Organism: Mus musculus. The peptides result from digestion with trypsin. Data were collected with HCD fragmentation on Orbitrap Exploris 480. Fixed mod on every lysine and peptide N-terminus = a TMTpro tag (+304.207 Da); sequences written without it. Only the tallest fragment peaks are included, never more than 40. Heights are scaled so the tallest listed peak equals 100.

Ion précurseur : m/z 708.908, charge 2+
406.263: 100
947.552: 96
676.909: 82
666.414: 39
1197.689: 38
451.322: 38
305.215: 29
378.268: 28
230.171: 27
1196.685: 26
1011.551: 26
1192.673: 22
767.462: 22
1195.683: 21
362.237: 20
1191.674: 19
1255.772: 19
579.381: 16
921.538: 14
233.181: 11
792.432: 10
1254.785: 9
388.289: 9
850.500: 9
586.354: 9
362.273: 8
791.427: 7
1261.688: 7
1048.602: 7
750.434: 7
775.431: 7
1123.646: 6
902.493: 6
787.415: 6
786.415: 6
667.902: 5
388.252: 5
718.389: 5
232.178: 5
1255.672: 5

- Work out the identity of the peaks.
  {"305.22": "cleaved tag", "378.27": "a1+", "406.26": "b1+", "451.32": "y1+", "579.38": "y2+", "586.35": "b3-CH4SO+", "666.41": "y3+", "676.91": "p-CH4SO++", "750.43": "y4-NH3+", "767.46": "y4+", "850.50": "y5-CH4SO+", "902.49": "b6-CH4SO+", "947.55": "y6-CH4SO+", "1011.55": "y6+"}

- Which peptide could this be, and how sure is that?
  TPM(+15.99)TSQK
ID confidence: 99%

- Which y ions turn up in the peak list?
  y1, y2, y3, y4 and y6.

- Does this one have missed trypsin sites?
  Zero missed sites.

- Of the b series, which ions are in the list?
  b1.

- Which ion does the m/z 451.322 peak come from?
  m/z 451.322 is labelled y1+, which refers to the last residue (K), charge 1+.